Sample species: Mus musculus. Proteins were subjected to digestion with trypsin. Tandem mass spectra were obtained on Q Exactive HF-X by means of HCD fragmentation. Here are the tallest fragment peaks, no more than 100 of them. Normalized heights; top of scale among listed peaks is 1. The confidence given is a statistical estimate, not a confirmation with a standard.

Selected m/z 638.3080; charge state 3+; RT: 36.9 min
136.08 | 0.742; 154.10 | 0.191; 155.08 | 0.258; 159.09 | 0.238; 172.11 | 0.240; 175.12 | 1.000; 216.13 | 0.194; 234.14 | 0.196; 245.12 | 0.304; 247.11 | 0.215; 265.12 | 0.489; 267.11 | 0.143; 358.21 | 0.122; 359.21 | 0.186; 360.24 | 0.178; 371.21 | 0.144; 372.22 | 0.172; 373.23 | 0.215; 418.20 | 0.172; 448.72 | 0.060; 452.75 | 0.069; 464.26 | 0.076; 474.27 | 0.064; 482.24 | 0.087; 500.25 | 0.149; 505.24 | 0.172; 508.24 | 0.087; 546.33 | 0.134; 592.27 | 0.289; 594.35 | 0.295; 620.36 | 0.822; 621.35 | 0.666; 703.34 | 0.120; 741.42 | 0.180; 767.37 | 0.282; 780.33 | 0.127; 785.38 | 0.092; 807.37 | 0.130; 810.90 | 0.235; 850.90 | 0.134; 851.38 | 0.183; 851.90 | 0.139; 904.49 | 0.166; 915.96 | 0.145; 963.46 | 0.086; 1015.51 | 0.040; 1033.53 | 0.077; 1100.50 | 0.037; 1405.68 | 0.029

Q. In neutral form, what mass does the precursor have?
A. 1911.902 Da [(m/z − 1.00728) × 3].

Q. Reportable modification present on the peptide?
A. No.

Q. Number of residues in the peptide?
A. Its length is 15 residues.

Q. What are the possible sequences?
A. EYSKEGWEYLKEHSK (very strong, 99%)

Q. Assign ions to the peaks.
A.
| m/z | ion |
|---|---|
| 136.08 | immonium Y |
| 159.09 | immonium W |
| 216.13 | y2-H2O |
| 234.14 | y2 |
| 265.12 | a2 |
| 371.21 | y3 |
| 452.75 | y7²⁺ |
| 482.24 | y4-H2O |
| 500.25 | y4 |
| 508.24 | b4 |
| 703.34 | y11²⁺ |
| 741.42 | y6 |
| 767.37 | y12²⁺ |
| 810.90 | y13²⁺ |
| 904.49 | y7 |
| 1015.51 | y8-H2O |
| 1033.53 | y8 |
| 1405.68 | y11 |